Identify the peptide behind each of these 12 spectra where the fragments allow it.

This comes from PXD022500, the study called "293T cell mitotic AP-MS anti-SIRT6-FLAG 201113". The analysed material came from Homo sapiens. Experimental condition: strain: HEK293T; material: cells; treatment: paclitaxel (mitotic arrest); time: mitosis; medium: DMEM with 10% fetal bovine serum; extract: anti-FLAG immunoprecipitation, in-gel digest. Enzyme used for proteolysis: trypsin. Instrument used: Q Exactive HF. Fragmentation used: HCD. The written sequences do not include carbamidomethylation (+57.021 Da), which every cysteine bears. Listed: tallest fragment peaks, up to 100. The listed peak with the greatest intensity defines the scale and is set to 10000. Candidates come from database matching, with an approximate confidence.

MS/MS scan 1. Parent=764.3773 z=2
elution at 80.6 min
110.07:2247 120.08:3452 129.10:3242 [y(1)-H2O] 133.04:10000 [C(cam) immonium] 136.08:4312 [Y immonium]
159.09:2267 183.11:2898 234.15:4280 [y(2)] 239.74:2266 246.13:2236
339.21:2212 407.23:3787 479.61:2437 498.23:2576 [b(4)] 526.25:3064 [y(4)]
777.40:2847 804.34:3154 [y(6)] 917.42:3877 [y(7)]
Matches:
* [Gln->pyro-Glu]-QLLCLIDYYESK (90%)

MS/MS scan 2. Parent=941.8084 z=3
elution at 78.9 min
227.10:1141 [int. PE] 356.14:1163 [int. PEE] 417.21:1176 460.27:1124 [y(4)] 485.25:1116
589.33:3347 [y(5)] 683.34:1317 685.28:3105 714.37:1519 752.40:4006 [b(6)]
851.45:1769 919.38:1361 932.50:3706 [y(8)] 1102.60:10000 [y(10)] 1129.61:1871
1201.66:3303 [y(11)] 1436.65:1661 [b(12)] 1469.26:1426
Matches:
* YKEFAIPEEEAEWVGLTLEEAIEK (90%)

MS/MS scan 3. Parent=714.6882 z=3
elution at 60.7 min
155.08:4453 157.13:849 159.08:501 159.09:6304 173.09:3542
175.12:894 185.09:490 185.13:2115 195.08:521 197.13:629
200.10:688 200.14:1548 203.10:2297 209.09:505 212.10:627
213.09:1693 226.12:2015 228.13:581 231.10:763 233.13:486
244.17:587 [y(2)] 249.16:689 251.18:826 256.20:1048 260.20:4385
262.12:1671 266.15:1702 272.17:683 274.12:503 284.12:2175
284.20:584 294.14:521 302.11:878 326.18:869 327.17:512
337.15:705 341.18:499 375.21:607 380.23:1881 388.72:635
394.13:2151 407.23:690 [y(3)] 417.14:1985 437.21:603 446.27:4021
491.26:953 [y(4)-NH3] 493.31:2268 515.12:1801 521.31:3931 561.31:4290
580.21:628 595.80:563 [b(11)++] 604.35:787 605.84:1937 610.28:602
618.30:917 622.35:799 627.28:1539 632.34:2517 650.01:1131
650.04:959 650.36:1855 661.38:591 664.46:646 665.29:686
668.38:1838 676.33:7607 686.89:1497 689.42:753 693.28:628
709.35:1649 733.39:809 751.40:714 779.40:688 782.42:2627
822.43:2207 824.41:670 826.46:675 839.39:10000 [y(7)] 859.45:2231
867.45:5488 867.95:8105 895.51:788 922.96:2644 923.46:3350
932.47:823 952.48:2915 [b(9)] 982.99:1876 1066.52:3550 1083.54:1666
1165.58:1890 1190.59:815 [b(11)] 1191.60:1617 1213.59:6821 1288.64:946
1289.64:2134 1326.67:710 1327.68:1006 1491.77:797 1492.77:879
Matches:
* ELEPLGESPHTLSM[Oxidation]PTYPK (85%)

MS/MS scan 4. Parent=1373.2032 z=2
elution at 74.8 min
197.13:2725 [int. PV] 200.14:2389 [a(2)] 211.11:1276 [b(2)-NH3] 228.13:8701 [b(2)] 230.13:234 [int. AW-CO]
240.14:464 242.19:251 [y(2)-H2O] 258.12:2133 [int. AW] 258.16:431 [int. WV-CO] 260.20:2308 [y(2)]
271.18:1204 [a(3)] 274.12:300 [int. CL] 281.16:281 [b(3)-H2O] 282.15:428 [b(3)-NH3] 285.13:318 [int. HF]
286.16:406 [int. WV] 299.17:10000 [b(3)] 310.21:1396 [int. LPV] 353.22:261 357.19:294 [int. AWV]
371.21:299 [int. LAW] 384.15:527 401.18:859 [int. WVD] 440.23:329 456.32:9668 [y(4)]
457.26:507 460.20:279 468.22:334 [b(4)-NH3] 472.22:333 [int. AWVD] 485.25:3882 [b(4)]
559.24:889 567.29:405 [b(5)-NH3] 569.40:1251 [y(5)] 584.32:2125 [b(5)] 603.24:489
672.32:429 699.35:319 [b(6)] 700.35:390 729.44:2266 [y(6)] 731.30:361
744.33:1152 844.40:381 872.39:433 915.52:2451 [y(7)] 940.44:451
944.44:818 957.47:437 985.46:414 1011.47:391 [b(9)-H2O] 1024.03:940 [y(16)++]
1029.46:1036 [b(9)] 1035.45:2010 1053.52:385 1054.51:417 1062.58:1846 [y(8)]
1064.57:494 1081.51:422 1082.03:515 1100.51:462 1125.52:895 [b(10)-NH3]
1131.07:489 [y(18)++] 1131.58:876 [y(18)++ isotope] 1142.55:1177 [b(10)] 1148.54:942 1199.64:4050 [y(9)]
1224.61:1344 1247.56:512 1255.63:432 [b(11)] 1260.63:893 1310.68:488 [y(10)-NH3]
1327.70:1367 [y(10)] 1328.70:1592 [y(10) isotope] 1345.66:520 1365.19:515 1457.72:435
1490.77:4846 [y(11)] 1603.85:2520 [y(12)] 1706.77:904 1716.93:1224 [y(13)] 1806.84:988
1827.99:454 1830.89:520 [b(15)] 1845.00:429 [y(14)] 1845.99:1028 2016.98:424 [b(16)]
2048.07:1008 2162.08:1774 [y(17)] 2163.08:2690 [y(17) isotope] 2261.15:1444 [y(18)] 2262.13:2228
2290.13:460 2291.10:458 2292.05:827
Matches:
* NLAWVDSDQLLYQHFWCLPVIK (99%)

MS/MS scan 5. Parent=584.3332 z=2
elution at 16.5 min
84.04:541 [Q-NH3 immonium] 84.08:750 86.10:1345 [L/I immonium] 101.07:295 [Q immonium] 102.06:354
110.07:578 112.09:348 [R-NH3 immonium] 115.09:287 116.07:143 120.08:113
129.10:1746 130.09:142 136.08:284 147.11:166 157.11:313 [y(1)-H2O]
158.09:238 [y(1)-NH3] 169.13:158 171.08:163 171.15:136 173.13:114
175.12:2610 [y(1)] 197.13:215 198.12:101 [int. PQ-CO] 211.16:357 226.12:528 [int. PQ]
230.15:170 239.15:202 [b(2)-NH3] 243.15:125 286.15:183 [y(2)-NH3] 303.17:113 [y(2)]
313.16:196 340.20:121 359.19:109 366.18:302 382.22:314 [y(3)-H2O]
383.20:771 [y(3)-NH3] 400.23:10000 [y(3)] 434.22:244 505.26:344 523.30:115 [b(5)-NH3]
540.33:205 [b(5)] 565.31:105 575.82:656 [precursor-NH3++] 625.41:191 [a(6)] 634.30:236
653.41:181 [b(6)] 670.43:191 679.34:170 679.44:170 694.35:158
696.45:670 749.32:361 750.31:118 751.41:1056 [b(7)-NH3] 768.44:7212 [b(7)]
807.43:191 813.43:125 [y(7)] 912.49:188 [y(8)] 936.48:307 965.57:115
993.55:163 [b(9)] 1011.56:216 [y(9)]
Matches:
* RVVGQLDPQR (99%)

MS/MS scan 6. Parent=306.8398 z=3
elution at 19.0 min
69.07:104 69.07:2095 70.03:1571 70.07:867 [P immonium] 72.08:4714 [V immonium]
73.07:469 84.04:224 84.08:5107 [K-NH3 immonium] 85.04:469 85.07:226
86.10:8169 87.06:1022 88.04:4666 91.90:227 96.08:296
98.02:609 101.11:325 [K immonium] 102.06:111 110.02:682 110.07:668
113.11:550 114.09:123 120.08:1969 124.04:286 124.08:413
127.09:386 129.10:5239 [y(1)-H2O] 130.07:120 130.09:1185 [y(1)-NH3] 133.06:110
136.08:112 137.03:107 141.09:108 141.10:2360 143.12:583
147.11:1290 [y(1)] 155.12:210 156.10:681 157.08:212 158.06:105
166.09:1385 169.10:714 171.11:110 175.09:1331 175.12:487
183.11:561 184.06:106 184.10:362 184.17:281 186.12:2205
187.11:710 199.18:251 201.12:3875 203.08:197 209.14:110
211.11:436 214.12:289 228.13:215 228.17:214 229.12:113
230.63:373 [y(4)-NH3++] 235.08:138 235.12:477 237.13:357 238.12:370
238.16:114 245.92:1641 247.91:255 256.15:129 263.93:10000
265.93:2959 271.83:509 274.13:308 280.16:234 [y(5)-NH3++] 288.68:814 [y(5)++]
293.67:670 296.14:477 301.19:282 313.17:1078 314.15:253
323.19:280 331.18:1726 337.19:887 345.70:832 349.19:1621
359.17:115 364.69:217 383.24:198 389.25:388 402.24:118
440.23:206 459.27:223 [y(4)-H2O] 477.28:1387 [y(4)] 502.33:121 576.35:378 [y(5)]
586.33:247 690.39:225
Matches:
* SSPAVSRSK (80%)

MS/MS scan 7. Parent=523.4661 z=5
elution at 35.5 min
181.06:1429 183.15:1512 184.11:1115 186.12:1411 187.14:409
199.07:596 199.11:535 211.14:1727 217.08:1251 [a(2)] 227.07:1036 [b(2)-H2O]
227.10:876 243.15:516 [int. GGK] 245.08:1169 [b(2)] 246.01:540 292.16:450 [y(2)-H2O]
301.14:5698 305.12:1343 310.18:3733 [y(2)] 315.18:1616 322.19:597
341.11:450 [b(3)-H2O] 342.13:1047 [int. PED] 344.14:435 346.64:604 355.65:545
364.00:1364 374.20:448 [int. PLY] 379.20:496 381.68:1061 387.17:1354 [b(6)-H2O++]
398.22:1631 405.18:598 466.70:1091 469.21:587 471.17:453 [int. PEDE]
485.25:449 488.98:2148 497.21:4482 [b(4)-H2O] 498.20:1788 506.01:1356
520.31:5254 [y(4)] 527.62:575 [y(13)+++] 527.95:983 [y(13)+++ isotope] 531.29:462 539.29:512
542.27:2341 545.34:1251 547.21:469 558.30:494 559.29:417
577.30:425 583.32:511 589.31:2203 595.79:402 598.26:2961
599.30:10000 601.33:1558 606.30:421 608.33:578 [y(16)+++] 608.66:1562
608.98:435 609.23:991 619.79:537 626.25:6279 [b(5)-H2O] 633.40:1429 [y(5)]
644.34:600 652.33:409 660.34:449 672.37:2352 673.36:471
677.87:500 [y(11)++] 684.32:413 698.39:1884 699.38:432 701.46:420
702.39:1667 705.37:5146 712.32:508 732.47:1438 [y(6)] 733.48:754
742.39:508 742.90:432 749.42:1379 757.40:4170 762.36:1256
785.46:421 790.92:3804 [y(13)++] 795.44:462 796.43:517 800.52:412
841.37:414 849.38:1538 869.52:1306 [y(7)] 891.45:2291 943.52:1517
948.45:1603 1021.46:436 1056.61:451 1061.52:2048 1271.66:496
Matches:
* EDNREFGGKPEDEQLHVLPLYK (90%)

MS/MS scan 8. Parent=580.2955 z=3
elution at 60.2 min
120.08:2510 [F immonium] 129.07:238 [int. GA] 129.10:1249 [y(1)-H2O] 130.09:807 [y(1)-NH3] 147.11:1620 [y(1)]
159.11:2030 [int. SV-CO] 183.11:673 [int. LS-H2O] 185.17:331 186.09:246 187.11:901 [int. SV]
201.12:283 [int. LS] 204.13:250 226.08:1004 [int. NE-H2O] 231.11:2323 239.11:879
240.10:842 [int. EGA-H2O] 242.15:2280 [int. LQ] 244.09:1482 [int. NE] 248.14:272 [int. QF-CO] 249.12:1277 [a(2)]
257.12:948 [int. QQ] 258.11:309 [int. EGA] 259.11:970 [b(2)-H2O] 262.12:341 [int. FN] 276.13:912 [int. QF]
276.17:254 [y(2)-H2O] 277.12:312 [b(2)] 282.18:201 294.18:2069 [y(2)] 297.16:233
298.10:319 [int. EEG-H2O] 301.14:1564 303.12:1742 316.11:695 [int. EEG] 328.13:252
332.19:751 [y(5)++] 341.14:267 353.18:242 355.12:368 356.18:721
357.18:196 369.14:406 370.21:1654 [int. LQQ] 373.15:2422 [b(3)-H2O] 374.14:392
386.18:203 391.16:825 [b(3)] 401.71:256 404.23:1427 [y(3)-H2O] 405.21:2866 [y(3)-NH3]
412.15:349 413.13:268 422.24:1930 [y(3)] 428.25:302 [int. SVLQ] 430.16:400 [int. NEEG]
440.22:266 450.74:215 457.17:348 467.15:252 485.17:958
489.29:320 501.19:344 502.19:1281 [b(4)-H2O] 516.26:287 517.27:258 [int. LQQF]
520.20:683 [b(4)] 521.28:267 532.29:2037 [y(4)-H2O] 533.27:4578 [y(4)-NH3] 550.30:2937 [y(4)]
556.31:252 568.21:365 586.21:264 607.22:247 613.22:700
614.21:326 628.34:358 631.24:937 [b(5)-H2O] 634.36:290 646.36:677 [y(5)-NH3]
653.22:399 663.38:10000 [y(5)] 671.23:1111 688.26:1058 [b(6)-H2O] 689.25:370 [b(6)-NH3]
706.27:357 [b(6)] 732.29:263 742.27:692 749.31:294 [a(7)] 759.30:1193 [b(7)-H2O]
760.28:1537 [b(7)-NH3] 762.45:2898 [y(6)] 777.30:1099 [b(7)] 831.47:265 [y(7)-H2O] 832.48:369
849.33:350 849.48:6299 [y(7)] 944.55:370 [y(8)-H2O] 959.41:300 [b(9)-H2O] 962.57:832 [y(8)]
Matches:
* EFNEEGALSVLQQFK (99%)

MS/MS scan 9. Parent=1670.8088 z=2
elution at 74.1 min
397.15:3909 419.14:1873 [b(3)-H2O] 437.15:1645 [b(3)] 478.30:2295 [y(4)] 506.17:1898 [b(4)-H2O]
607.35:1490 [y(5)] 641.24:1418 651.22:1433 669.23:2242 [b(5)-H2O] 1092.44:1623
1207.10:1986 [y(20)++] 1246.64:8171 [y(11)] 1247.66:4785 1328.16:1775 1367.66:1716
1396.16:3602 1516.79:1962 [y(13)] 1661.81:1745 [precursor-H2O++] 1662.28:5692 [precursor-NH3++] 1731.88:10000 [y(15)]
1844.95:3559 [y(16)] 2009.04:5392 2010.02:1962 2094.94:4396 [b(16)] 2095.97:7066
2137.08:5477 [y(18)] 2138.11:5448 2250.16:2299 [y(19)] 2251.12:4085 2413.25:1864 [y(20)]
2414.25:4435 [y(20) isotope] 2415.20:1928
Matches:
* EFCSYLQYLEYLSQNRPPPNAYELFAK (90%)

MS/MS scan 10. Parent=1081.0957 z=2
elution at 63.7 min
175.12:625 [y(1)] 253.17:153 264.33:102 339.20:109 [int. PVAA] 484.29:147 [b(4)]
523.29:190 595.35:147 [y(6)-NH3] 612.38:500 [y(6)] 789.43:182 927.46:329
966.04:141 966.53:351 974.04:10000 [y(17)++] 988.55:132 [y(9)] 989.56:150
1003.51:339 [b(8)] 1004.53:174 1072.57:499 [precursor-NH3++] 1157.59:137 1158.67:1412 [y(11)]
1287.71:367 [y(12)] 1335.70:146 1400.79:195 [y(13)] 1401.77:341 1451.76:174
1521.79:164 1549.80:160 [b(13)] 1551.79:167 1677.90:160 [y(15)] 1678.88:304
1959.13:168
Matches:
* VDLRNYLEGIYNVPVAAVR (90%)

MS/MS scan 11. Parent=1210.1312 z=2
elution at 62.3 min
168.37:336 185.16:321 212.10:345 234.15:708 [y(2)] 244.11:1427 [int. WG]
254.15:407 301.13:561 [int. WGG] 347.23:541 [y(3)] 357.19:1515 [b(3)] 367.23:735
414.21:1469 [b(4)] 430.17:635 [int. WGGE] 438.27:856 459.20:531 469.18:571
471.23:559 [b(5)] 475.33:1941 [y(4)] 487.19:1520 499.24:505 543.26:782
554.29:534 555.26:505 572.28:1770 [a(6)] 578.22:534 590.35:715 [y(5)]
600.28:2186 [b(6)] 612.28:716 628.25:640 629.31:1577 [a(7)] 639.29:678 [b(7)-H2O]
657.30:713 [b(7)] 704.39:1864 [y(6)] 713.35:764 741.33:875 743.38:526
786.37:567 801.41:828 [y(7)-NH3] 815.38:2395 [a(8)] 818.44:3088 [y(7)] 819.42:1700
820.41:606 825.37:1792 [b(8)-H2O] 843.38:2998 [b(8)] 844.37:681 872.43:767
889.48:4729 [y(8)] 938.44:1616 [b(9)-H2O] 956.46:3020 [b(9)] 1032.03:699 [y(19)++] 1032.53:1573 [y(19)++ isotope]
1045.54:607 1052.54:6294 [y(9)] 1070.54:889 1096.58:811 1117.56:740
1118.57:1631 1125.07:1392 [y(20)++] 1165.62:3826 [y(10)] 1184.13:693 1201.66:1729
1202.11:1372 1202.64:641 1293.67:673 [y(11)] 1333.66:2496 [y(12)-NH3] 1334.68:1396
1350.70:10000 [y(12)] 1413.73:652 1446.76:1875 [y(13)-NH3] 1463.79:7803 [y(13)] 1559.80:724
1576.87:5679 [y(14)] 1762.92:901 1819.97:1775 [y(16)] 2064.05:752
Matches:
* GLWGGEGWILGQIYANNDKLSK (99%)

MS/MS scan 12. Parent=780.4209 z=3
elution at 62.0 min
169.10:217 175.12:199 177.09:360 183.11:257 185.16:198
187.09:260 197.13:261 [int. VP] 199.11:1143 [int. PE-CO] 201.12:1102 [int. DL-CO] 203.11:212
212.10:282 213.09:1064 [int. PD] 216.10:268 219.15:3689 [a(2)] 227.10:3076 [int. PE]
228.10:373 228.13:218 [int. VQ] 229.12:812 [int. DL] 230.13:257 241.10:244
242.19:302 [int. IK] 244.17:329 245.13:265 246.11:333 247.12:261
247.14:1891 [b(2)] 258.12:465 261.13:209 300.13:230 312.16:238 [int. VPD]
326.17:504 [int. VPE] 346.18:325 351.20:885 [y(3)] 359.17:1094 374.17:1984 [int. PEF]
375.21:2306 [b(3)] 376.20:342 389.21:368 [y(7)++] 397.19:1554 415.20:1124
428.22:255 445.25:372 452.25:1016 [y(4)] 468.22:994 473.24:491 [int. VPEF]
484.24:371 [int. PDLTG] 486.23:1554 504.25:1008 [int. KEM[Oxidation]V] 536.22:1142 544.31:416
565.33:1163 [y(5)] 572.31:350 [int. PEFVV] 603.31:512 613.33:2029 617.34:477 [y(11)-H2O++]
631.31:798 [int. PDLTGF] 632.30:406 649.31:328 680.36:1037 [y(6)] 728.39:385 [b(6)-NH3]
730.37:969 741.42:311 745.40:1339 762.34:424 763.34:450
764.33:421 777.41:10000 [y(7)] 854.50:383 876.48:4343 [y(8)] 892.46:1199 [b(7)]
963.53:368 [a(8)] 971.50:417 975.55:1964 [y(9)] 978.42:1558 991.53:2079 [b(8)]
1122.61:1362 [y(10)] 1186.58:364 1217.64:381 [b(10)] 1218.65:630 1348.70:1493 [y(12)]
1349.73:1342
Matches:
* FVQIKEM[Oxidation]VPEFVVPDLTGFK (99%)